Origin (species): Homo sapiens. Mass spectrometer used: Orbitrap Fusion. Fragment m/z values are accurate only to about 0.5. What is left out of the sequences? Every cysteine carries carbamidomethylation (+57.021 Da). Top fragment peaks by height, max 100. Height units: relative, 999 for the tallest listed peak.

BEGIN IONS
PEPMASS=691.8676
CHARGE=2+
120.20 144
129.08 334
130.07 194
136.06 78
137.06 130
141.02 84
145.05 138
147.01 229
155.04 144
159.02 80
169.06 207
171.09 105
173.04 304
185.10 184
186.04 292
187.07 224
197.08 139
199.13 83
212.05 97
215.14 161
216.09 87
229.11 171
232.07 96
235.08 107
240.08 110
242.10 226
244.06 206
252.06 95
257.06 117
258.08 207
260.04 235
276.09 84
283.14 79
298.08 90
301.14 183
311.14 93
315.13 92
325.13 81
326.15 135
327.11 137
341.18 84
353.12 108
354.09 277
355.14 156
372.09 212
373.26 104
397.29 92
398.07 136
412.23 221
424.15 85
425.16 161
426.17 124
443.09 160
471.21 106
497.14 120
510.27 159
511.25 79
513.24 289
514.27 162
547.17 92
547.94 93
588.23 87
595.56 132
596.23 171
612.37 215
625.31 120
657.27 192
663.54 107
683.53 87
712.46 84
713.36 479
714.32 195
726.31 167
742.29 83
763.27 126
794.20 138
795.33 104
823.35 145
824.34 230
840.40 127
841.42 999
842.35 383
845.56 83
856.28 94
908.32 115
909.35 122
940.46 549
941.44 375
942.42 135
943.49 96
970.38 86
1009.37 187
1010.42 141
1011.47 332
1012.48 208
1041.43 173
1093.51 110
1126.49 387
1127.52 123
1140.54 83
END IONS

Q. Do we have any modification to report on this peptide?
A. Yes. The peptide carries the following: a heavy SILAC label on R15.

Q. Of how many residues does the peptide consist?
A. It contains 15 residues.

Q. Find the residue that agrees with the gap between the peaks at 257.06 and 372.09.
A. The gap equals 115.03 and corresponds to aspartate (D), which has a residue mass of 115.03.

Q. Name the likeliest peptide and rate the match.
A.
1. AGGADAVQTVTGGLR[Label:13C(6)15N(4)] - 0.99

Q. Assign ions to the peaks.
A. y1+ = 185.10; y2+ = 298.08; y3+ = 355.14; y4+ = 412.23; y5+ = 513.24; y6+ = 612.37; y7+ = 713.36; y8+ = 841.42; y9+ = 940.46; y10+ = 1011.47; y11+ = 1126.49; b2+ = 129.08; b3+ = 186.04; b4+ = 257.06; b5+ = 372.09; b6+ = 443.09; b5-H2O+ = 354.09; b6-H2O+ = 425.16; a4+ = 229.11; y7+ M+1 = 714.32; y8+ M+1 = 842.35; y9+ M+1 = 941.44; y10+ M+1 = 1012.48; y11+ M+1 = 1127.52